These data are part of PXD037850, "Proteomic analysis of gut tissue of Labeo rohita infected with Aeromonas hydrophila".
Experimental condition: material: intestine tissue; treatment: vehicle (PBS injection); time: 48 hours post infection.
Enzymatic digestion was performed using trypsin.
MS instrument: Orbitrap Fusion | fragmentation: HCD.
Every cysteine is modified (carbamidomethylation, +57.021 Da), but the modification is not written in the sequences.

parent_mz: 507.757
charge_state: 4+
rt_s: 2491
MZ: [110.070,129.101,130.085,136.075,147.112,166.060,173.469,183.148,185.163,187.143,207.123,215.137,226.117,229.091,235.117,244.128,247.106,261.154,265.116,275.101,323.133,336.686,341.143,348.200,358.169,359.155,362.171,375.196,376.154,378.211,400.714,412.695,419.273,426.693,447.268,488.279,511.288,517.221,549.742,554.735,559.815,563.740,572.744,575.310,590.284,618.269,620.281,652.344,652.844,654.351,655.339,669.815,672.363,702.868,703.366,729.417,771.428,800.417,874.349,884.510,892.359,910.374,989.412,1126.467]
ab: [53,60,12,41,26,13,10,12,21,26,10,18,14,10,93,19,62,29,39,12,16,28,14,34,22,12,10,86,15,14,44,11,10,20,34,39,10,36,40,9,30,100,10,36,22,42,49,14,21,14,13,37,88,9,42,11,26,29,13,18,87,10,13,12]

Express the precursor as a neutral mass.
2026.999 Da; that is (m/z − 1.00728) times 4.

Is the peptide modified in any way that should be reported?
No, none.

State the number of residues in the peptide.
Its length is 18 residues.

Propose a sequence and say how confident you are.
EYTGTKDDPHIVPSINNK (99%)

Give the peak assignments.
147.112,y1
261.154,y2
375.196,y3
488.279,y4
575.310,y5
672.363,y6
336.686,y6^2+
771.428,y7
884.510,y8
511.288,y9^2+
559.815,y10^2+
910.374,b8
572.744,b10^2+
129.101,y1-H2O
130.085,y1-NH3
244.128,y2-NH3
358.169,y3-NH3
654.351,y6-H2O
655.339,y6-NH3
275.101,b2-H2O
892.359,b8-H2O
989.412,b9-H2O
1126.467,b10-H2O
563.740,b10-H2O^2+
620.281,b11-H2O^2+
669.815,b12-H2O^2+
265.116,a2
207.123,internal PH-CO
229.091,internal NN
235.117,internal PH
348.200,internal PHI
359.155,internal KDD
447.268,internal PHIV
110.070,immonium H
136.075,immonium Y

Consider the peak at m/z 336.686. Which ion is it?
The identity of the m/z 336.686 peak is y6^2+: the last 6 residues (PSINNK), charge 2+.

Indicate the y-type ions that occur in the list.
y1, y2, y3, y4, y5, y6, y7, y8, y9 and y10.

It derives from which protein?
Cytochrome c oxidase subunit 5B, mitochondrial (ROHU_031445, A0A498LNK7), residues 153 to 170 (other genes whose proteins hold it: 1).

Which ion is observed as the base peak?
m/z: 563.740 | Ion: b10-H2O^2+ | Description: the first 10 residues (EYTGTKDDPH), charge 2+ after loss of water